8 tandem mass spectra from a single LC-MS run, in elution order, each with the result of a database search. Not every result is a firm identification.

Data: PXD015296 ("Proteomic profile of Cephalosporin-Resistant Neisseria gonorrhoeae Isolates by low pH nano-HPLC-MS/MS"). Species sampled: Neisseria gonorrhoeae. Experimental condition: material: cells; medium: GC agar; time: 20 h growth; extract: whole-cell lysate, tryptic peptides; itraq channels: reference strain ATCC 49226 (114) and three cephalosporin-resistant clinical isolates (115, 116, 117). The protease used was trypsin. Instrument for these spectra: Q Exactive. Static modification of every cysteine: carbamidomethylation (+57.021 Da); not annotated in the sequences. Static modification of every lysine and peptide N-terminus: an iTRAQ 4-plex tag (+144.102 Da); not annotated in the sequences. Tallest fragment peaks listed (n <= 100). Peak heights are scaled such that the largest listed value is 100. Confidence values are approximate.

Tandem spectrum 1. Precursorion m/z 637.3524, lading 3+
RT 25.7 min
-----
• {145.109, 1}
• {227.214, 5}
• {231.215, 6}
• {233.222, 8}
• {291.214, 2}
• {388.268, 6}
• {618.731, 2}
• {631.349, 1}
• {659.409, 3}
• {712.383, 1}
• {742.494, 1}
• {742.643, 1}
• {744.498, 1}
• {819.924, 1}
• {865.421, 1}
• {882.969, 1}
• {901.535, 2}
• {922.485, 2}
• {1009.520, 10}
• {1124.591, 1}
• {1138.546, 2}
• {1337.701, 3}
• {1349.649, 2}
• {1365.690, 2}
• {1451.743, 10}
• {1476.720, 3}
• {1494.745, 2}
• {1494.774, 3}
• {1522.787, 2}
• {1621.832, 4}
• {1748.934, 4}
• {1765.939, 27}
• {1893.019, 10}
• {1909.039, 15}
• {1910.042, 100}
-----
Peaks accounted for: nothing assigned
Top hit: no confident match

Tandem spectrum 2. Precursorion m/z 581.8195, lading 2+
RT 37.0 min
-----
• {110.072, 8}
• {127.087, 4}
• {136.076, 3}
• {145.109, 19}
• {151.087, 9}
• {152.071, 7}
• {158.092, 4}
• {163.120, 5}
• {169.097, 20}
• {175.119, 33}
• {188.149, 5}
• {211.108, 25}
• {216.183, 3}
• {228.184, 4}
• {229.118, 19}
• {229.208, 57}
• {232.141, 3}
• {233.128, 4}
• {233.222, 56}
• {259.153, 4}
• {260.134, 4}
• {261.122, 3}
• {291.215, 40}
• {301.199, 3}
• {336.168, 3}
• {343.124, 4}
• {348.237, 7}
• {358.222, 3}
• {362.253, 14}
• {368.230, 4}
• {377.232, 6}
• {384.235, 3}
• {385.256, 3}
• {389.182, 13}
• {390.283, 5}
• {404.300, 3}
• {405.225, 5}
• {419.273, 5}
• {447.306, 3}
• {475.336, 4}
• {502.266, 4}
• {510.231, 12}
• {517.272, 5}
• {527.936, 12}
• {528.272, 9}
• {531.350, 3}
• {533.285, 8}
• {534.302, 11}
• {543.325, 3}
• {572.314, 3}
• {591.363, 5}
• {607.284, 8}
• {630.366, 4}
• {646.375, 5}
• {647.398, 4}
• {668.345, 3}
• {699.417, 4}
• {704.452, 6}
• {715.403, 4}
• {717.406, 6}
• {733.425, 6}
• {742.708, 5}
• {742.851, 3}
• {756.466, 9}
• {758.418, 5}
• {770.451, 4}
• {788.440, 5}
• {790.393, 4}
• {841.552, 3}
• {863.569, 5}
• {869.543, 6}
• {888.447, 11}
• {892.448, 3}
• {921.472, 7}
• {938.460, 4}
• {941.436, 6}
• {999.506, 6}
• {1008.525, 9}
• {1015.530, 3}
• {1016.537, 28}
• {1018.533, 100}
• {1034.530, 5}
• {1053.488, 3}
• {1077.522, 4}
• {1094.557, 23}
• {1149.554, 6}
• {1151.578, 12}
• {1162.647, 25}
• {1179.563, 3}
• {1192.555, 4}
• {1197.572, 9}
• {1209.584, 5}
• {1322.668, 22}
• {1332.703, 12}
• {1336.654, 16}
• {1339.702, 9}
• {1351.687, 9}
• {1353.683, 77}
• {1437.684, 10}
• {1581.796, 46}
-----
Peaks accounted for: {"Imm-Y": 136.076, "whole tag": 145.109, "y1-NH3": 158.092, "y1": 175.119, "a2": 377.232, "b2": 405.225, "y5": 517.272, "b3": 533.285, "y6": 630.366, "b4": 646.375, "b5": 717.406, "y7": 758.418, "b6": 788.440, "y8": 921.472}
Top hit: PYQIAAAER
Reliability: probable
PTMs: only the fixed ones
Elemental formula: C49[13C]3H83N14[15N]O15
Precursor mass error: -1.7 ppm
Intensity explained: 11%

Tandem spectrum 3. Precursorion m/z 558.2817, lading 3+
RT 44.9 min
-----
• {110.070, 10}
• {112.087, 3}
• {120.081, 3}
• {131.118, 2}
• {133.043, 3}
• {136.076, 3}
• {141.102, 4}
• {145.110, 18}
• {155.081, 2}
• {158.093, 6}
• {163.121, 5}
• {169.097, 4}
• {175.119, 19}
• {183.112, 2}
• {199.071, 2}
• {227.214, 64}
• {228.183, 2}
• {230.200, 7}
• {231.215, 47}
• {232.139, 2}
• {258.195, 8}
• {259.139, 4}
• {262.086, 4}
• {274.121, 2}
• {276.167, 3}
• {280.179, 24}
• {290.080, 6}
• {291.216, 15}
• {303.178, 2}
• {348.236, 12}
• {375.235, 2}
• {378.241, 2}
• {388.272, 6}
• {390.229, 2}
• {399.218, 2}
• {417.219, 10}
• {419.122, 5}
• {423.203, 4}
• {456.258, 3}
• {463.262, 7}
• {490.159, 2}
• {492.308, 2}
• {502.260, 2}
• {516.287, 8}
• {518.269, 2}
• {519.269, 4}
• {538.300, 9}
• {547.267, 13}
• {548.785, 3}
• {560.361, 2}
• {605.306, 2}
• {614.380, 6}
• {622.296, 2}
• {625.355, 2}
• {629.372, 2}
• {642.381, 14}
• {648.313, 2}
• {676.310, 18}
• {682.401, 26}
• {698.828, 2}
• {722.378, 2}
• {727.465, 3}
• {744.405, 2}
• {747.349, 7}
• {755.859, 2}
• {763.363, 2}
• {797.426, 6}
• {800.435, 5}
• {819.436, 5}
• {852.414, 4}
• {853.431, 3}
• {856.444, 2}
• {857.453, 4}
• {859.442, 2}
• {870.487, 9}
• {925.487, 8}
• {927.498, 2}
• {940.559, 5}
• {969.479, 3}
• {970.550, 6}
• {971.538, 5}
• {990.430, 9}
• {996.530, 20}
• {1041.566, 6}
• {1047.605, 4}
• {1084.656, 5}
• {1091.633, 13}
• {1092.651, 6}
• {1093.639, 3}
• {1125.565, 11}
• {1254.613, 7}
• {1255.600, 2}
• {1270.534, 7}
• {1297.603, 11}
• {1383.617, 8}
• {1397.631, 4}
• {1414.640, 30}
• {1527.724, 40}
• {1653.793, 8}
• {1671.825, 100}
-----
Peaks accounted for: nothing assigned
Top hit: no reliable match

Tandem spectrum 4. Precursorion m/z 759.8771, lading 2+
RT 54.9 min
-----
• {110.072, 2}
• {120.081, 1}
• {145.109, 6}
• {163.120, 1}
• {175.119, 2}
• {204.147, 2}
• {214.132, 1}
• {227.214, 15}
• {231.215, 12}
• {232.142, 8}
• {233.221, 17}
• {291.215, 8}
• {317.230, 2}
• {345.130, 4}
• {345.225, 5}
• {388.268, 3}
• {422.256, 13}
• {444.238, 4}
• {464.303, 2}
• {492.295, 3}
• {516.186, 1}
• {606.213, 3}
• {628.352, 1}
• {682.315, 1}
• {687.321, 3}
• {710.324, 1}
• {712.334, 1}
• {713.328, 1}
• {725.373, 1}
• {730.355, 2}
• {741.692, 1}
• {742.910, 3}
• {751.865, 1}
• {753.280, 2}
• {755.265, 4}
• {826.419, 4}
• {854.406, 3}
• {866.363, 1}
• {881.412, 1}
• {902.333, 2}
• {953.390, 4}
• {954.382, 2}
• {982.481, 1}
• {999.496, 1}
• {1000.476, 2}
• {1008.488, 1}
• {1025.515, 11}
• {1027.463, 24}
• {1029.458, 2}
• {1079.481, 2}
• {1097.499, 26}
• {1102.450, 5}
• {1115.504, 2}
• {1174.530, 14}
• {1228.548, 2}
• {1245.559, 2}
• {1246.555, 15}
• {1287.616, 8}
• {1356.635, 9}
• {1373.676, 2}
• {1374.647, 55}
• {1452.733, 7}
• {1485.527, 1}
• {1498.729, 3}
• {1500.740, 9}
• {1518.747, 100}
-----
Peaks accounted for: {"Imm-F": 120.081, "whole tag": 145.109, "a1": 204.147, "b1": 232.142, "y1": 291.215, "a2": 317.230, "b2": 345.225, "y2": 422.256, "a3": 464.303, "b3": 492.295, "internal PNE[+21.9819]QD": 606.213, "b7": 982.481, "y7": 1027.463, "b8-H2O": 1079.481, "b8": 1097.499, "y8": 1174.530, "b9": 1228.548, "y9": 1287.616, "precursor": 1518.747}
Top hit: SIFPNEQDMK with a sodium ion in place of a proton (+21.982 Da) (unlocalised)
Reliability: probable

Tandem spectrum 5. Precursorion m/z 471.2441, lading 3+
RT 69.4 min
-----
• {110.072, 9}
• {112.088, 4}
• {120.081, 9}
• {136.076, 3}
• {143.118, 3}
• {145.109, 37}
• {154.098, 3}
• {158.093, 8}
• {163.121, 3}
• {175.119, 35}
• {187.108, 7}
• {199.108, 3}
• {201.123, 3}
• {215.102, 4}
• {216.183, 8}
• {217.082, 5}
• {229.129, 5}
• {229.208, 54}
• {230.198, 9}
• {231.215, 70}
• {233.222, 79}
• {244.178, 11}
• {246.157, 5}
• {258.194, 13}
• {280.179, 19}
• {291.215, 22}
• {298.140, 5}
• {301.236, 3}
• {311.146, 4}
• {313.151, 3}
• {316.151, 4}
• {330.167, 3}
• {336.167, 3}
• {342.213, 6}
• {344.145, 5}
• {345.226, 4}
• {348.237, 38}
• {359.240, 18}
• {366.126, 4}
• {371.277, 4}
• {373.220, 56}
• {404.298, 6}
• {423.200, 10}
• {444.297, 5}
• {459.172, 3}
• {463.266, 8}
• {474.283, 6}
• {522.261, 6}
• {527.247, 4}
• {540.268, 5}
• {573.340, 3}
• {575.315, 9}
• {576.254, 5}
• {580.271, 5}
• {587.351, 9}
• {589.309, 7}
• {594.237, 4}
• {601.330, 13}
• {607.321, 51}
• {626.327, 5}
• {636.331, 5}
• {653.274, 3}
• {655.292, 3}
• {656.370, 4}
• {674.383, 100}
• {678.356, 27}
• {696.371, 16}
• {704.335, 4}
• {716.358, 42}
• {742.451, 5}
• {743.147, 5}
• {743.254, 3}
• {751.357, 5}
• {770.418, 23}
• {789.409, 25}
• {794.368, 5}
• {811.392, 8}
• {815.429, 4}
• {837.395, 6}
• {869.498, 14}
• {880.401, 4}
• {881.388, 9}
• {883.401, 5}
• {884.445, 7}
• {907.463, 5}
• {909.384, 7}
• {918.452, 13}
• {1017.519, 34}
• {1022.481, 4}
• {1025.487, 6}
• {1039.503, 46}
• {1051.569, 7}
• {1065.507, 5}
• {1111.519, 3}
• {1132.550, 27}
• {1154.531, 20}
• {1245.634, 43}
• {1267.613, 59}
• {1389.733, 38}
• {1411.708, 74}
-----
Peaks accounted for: {"Imm-R-NH3": 112.088, "whole tag": 145.109, "y1-NH3": 158.093, "y1": 175.119, "y2-NH3": 229.129, "a1": 230.198, "y2": 246.157, "b1": 258.194, "y3-NH3": 342.213, "internal DVE": 344.145, "a2": 345.226, "y3": 359.240, "b2": 373.220, "a3": 444.297, "internal DVED": 459.172, "a4": 573.340, "y5-NH3": 580.271, "b4": 601.330, "y6-H2O": 678.356, "y6": 696.371, "b5": 716.358, "y7-NH3": 794.368, "y7": 811.392, "b6": 815.429, "b7-H2O": 884.445, "y9-NH3": 1022.481, "y9": 1039.503, "y10": 1154.531, "precursor": 1411.708}
Top hit: LDVEDVSELAR plus a sodium ion in place of a proton (+21.982 Da), site not determined
Reliability: probable

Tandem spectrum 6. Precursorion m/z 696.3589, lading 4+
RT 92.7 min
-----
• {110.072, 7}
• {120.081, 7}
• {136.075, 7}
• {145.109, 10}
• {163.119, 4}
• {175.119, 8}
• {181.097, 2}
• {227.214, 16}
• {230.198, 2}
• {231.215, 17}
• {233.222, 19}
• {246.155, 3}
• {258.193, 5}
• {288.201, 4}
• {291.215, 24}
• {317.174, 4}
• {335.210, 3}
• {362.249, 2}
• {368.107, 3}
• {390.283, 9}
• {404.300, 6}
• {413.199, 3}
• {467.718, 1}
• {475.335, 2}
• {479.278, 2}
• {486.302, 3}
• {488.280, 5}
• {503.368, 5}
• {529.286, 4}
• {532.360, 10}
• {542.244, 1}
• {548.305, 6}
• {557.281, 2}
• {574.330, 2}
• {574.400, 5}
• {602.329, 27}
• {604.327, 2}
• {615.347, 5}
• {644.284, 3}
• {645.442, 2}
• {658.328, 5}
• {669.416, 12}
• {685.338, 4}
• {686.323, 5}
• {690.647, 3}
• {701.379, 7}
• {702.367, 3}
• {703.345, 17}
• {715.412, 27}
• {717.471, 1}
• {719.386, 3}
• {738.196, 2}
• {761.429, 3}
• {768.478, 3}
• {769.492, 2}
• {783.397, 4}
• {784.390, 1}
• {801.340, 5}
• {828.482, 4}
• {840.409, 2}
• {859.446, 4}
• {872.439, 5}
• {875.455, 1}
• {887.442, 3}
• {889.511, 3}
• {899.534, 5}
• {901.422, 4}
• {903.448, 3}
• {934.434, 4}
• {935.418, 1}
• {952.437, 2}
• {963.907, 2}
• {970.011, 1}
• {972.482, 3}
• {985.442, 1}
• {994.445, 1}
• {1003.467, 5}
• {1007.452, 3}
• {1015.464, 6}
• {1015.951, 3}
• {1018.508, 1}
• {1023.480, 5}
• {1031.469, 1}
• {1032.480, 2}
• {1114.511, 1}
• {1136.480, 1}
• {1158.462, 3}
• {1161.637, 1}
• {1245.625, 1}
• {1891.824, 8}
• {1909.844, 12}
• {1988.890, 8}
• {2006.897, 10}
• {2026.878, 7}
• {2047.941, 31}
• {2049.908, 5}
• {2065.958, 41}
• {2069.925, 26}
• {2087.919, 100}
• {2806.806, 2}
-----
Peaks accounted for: {"Imm-H": 110.072, "Imm-Y": 136.075, "whole tag": 145.109, "a1": 230.198, "b1": 258.193, "y1": 291.215, "y5(2+)": 335.210, "y2": 404.300, "y3": 475.335, "b3": 488.280, "y4": 532.360, "a4": 574.330, "b4": 602.329, "y5": 669.416, "b5": 715.412, "y6": 768.478, "b6": 828.482, "y7": 899.534, "y16-H2O(2+)": 903.448, "y9": 1161.637, "b22(2+)": 1245.625}
Top hit: LTENLIEATSDCGAYVMVHGALK picked at isotope +2
Reliability: confident
PTMs: only the fixed ones
Elemental formula: C115[13C]6H198N30[15N]2O38S2
Intensity explained: 24%

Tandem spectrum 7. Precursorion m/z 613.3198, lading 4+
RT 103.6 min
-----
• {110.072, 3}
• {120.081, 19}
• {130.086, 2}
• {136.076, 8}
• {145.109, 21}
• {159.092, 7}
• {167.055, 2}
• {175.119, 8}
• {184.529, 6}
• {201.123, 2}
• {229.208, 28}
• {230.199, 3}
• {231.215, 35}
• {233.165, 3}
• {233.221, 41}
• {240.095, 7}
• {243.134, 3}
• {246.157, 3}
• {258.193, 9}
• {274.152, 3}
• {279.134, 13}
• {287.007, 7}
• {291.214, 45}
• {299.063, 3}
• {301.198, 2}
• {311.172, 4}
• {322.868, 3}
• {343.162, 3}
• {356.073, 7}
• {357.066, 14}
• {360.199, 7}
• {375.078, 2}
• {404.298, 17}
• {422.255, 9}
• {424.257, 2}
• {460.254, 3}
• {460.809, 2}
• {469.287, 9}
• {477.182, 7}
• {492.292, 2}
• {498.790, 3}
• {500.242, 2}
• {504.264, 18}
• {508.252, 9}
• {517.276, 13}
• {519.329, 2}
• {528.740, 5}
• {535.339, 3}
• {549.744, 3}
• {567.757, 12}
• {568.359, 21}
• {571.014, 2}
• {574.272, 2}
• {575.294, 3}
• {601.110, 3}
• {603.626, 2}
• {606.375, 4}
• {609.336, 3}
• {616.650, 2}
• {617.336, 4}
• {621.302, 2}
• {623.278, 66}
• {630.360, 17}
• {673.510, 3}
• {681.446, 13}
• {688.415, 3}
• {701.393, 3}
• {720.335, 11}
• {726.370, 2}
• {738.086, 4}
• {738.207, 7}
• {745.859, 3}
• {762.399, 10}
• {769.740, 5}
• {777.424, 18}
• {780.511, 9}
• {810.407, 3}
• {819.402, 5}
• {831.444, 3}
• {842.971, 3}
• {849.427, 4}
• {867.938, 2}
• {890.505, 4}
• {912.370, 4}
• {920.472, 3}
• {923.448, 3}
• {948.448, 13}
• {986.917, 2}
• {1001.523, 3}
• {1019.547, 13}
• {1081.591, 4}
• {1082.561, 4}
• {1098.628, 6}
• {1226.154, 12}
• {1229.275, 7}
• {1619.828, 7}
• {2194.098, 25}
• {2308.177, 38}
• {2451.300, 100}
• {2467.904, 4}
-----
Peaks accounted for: {"whole tag": 145.109, "Imm-W": 159.092, "a1": 230.199, "b1": 258.193, "y1": 291.214, "y2": 422.255, "b3": 504.264, "y3": 535.339, "y4": 606.375, "y8(2+)": 609.336, "b4": 617.336, "y5-NH3": 726.370, "y11(2+)": 810.407, "b6": 831.444, "y12(2+)": 867.938, "y11": 1619.828}
Top hit: LMDIVDWTDKTTDALMK plus a sodium ion in place of a proton (+21.982 Da), site not determined
Reliability: possible

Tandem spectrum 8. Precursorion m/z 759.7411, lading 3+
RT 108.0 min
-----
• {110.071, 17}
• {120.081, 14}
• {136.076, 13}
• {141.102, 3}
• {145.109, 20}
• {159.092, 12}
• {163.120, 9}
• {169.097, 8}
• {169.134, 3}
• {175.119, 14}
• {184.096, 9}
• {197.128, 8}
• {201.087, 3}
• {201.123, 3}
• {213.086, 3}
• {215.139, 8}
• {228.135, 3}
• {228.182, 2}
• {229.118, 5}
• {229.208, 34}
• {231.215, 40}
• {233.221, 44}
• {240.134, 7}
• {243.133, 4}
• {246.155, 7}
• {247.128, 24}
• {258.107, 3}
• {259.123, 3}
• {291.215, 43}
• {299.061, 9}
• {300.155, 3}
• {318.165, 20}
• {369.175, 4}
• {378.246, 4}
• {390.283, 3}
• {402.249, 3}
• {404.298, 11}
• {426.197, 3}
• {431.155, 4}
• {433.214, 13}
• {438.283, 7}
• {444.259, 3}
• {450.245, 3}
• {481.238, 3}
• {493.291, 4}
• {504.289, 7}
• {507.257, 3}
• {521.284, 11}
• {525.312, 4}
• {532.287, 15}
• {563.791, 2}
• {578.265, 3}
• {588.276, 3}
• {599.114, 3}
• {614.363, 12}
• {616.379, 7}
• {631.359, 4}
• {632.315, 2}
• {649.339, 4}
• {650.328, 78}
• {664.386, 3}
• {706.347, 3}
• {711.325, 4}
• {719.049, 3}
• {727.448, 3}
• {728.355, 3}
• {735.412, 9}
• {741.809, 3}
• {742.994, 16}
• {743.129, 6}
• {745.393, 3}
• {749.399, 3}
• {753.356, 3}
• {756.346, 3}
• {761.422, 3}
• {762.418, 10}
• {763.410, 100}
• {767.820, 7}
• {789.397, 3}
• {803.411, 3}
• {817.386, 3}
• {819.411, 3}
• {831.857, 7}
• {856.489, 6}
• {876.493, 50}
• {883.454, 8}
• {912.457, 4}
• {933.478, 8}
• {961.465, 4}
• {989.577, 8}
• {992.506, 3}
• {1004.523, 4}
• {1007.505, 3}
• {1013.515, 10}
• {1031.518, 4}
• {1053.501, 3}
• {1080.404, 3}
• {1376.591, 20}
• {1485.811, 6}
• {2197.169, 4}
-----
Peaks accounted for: {"Imm-F": 120.081, "whole tag": 145.109, "y1": 175.119, "y2": 246.155, "b3": 444.259, "b5": 614.363, "y6-NH3": 632.315, "y6": 649.339, "b6": 727.448, "y7-NH3": 745.393, "y7": 762.418, "b7": 856.489}
Top hit: LADLGIELESEEALNAAFAR picked at isotope +1
Reliability: possible